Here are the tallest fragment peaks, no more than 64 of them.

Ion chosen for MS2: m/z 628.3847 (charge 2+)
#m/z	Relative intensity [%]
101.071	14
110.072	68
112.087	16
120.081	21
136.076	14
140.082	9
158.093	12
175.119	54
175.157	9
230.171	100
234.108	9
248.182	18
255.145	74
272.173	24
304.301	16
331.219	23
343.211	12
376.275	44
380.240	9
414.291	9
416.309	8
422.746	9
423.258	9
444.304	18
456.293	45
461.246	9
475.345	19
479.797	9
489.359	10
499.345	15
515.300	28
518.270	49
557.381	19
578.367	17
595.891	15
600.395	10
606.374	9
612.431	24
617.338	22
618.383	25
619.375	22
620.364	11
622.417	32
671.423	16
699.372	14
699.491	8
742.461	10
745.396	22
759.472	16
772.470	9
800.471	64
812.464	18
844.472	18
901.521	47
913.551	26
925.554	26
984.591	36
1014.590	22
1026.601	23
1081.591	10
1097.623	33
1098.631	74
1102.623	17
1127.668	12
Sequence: (+229.16)-TILNELAPR (prob. 99%)
Modified residues: a TMT 6/10/11-plex tag on the N-terminus
Chemical formula: C53[13C]4H99N14[15N]O16
Theoretical neutral mass: 1254.7499 Da
Precursor mass error: +4.0 ppm
Backbone bonds with an ion: 8 of 8
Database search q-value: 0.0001
From protein: COMM domain containing 2 (Predicted), isoform CRA_c (Commd2, A6JVG7)
Position in protein: 112-120
Taxon: Rattus norvegicus
Measured neutral mass: 1254.755 Da
Order taken from the database: none
Annotated peaks: y1 at 175.119, y2 at 272.173, y3 at 343.211, y4 at 456.293, y6 at 699.372, y7 at 812.464, y8 at 925.554, b1 at 331.219, b2 at 444.304, b3 at 557.381, b4 at 671.423, b5 at 800.471, b6 at 913.551, b7 at 984.591, y1-NH3 at 158.093, y2-NH3 at 255.145, a2 at 416.309, precursor-H2O^2 at 619.375, immonium R-NH3 at 112.087, tag ion at 230.171

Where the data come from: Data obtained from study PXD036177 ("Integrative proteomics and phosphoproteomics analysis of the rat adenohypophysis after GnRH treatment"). Organism(s): Rattus norvegicus. Conditions of this sample: material: adenohypophysis; multiplexed conditions: negative control and GnRH (gonadorelin) treated. The protease here was trypsin. The measurements used Q Exactive HF as the mass spectrometer and HCD for fragmentation.